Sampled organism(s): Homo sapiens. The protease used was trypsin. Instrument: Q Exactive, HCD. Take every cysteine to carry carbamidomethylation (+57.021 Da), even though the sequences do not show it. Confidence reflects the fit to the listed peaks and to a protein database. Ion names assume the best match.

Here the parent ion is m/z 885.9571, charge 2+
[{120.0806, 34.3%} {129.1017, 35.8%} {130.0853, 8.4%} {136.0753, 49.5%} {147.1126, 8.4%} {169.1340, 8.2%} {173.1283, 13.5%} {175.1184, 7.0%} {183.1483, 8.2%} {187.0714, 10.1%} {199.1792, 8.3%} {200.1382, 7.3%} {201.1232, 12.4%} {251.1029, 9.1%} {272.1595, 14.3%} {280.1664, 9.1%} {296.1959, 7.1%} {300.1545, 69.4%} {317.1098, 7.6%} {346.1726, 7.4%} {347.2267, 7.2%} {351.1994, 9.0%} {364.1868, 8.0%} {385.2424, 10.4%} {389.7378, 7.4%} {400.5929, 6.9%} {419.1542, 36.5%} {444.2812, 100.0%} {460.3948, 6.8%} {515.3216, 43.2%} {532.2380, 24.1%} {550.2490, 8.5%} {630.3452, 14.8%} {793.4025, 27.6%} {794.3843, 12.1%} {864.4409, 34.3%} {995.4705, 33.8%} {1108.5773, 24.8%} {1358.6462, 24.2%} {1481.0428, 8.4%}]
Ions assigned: 147.1126 (y1) | 347.2267 (y3) | 444.2812 (y4) | 515.3216 (y5) | 630.3452 (y6) | 793.4025 (y7) | 864.4409 (y8) | 995.4705 (y9) | 1108.5773 (y10) | 1358.6462 (y12) | 187.0714 (b2) | 300.1545 (b3) | 129.1017 (y1-H2O) | 130.0853 (y1-NH3) | 272.1595 (a3) | 173.1283 (int IS-CO) | 201.1232 (int IS) | 251.1029 (int SY) | 346.1726 (int ISY-H2O) | 364.1868 (int ISY) | 136.0753 (imm Y)
Possible peptides:
1. ADLISYLMAYN[Deamidated]APSLK | 99%
Modified residues: deamidation on N11
Molecular formula: C81H127N17O25S
Calculated mass: 1769.8910 Da
Explained intensity: 71%
Bond coverage: 12 of 15
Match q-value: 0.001
Protein: Tyrosyl-DNA phosphodiesterase 1 (TDP1, Q9NUW8)
Location: 321-336
Taxon: Homo sapiens
Precursor neutral mass: 1769.900 Da
Order not fixed by the main ion series: A1-D2, S5-Y6, S14-L15